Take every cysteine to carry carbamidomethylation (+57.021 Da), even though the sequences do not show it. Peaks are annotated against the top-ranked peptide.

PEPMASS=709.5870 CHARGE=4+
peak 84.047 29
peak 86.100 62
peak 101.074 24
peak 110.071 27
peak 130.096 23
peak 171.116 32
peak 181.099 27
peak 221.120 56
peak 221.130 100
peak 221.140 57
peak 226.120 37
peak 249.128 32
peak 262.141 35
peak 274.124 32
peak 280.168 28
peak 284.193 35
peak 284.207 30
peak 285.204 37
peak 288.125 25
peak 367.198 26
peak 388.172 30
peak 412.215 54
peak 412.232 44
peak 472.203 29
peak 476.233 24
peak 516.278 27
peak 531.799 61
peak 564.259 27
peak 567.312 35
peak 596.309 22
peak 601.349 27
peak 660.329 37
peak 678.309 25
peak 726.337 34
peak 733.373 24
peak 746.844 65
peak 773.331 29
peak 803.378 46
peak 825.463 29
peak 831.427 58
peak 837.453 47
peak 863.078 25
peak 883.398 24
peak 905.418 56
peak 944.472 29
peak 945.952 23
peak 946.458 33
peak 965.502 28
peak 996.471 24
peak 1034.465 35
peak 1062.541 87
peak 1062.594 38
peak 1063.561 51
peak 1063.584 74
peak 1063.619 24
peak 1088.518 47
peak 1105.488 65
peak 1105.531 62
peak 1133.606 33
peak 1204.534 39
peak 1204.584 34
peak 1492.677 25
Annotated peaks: 262.141 = y2+ +DK | 476.233 = y4+ +DV | 733.373 = y6+ +KE | 905.418 = y8+ +GD | 1034.465 = y9+ +E | 1105.488 = y10+ +A | 1204.584 = y11+ +V | 1492.677 = y13+ +CQ | 746.844 = y13++ | 803.378 = y14++ +I | 945.952 = y17++ +GEV | 996.471 = y18++ +T | 1088.518 = y20++ +PS | 863.078 = y24+++ | 249.128 = b2+ +TF | 660.329 = b6+ | 221.130 = a2+ | 472.203 = PSTGE internal | 596.309 = PTVNPS internal | 946.458 = y17++ 13C
Best match: TFPTVNPSTGEVICQVAEGDKEDVDK
Confidence in the match: 99%
Mods: only the fixed ones | Calculated monoisotopic mass: 2834.3280 Da | Precursor error: -3.2 ppm | Explained intensity: 33% | Bond coverage: 13 of 25 | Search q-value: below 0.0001 | Protein match: Aldehyde dehydrogenase, mitochondrial (ALDH2, P05091) | Position in protein: 53-78 | Species: Homo sapiens

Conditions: The sample analysed here came from Homo sapiens. Conditions of this sample: material: induced pluripotent stem cells; strain: 32R1-P32. The digest was prepared with trypsin. Instrument | TripleTOF 5600.